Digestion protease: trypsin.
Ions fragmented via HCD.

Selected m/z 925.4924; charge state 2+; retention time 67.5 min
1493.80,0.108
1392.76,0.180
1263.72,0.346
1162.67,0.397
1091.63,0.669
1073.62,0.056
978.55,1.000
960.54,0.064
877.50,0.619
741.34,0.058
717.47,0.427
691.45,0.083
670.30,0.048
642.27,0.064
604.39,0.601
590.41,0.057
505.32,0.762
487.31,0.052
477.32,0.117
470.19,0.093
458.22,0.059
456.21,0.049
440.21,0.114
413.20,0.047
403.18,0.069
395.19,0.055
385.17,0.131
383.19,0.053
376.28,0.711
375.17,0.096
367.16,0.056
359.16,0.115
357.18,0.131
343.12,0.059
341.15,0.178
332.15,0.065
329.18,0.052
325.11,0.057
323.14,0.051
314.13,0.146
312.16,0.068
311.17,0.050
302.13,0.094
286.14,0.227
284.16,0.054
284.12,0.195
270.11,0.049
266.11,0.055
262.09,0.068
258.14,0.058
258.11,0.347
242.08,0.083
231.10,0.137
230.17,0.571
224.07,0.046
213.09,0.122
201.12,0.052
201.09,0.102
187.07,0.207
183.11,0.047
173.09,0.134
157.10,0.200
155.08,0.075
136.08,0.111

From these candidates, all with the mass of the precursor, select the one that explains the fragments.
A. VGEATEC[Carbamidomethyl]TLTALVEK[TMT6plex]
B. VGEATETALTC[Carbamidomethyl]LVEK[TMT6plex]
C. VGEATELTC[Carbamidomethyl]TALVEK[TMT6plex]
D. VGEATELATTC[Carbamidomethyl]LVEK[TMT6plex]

B fits best. Matched b and y ions per candidate: 11 for A, 15 for B, 11 for C and 13 for D.

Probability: 0.99
Peak assignments: 155.08 -> AT-H2O internal, 157.10 -> b2, 173.09 -> AT internal, 187.07 -> GE internal, 201.09 -> EA internal, 213.09 -> TE-H2O internal, 230.17 -> cleaved tag, 231.10 -> TE internal, 258.11 -> GEA internal, 258.14 -> a3, 262.09 -> TC[Carbamidomethyl] internal, 284.12 -> EAT-H2O internal, 286.14 -> b3, 302.13 -> EAT internal, 314.13 -> TET-H2O internal, 329.18 -> a4, 332.15 -> TET internal, 357.18 -> b4, 359.16 -> GEAT internal, 375.17 -> LTC[Carbamidomethyl] internal, 376.28 -> y1, 403.18 -> ATET internal, 440.21 -> b5-H2O, 458.22 -> b5, 487.31 -> y2-H2O, 505.32 -> y2, 604.39 -> y3, 670.30 -> b7-H2O, 717.47 -> y4, 741.34 -> b8-H2O, 877.50 -> y5, 960.54 -> y6-H2O, 978.55 -> y6, 1073.62 -> y7-H2O, 1091.63 -> y7, 1162.67 -> y8, 1263.72 -> y9, 1392.76 -> y10, 1493.80 -> y11